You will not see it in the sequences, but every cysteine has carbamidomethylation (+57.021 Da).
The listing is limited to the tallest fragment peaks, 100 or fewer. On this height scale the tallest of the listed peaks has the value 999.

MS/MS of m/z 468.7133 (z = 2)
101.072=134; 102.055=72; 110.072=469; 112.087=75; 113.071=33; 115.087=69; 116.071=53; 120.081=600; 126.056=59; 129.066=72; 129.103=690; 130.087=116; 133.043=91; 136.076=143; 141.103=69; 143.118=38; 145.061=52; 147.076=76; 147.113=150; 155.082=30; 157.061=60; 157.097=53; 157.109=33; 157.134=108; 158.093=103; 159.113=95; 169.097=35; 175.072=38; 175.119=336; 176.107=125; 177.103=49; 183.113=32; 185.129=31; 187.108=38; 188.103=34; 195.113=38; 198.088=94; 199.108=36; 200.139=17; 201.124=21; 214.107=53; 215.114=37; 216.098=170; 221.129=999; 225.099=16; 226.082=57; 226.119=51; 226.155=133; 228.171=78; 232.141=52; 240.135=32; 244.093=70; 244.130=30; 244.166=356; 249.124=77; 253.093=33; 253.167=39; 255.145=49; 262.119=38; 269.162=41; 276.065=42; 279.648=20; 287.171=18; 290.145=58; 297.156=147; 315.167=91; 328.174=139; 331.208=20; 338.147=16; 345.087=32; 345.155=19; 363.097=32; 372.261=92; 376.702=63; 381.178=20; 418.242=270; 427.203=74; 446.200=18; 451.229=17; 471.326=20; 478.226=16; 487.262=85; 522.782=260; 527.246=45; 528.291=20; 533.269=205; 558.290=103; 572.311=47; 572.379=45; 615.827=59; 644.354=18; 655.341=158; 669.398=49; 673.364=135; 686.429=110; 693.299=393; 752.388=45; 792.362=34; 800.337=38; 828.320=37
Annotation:
mz,ion
112.09,imm R-NH3
133.04,imm C(cam)
145.06,b2
157.11,y1-H2O
158.09,y1-NH3
175.12,y1
215.11,y2-NH3
226.12,b3-H2O
232.14,y2
244.13,b3
331.21,y3
338.15,y6-H2O++
418.24,y4
533.27,y5
693.30,y6
792.36,y7
Plausible peptides: {"SGVCDSVGR": 0.99}
PTMs: only the fixed ones
Monoisotopic mass: 935.4131 Da
Mass error: -1.1 ppm
Explained intensity: 18%
Cleavages seen: 7 of 8
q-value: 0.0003
Protein: Karyopherin Kap123 (NCU05650, Q7S610)
Position in protein: 542-550
Organism: Neurospora crassa
Residues the ladder does not order: S1-G2

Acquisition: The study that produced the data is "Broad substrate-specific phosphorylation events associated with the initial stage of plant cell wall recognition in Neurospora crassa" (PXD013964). Source organism: Neurospora crassa. Experimental condition: strain: FGSC 2489; genotype: wild type; medium: Vogel's salts, pre-grown on 2% sucrose; treatment: D-galacturonic acid + L-rhamnose; dose: 1 mM each; time: 2 minute. Protein digestion was performed with trypsin. Instrument = Q Exactive.